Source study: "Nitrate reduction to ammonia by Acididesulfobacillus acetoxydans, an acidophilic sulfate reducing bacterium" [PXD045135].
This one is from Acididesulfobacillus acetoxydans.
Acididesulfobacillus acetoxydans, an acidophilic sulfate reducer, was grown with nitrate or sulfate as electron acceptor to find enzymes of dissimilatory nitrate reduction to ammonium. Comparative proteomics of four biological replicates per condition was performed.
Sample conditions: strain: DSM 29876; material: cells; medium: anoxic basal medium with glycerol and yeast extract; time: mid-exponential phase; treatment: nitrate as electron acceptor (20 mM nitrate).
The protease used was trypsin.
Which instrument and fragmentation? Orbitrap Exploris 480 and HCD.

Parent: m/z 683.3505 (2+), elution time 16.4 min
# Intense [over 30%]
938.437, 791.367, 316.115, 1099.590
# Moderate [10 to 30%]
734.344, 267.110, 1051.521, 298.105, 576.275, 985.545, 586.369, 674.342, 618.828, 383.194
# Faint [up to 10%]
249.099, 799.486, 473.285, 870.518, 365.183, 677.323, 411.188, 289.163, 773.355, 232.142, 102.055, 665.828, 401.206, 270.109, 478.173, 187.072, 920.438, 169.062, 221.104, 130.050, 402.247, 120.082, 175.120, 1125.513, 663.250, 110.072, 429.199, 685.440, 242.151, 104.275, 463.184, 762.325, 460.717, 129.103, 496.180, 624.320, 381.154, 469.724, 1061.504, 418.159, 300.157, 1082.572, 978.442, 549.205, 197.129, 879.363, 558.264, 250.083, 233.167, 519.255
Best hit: EHNDANVLALGGR 99%
Mods: none
Formula: C56H92N20O20
Error: +5.0 ppm
Bond coverage: 12 of 12
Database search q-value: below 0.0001
Source protein: Galactose-6-phosphate isomerase/Ribose-5-phosphate isomerase (DEACI_0368, A0A8S0WVN3)
Residues: 97-109
Protein's organism: Acididesulfobacillus acetoxydans
Precursor neutral mass: 1364.686 Da
Explained peaks:
175.120 → y1
232.142 → y2
289.163 → y3
402.247 → y4
473.285 → y5
586.369 → y6
685.440 → y7
799.486 → y8
870.518 → y9
985.545 → y10
1099.590 → y11
618.828 → y12^2
267.110 → b2
381.154 → b3
496.180 → b4
1082.572 → y11-NH3
249.099 → b2-H2O
478.173 → b4-H2O
549.205 → b5-H2O
663.250 → b6-H2O
762.325 → b7-H2O
102.055 → a1
674.342 → parent-H2O^2
242.151 → int. ALG
110.072 → H immonium
Probable second peptide in the scan: EGEIFGGTGTGEGR (2+), giving b2 187.072, b3 316.115, b4 429.199, y5 519.255, y6 576.275, y7 677.323, y8 734.344, y9 791.367, y10 938.437, y11 1051.521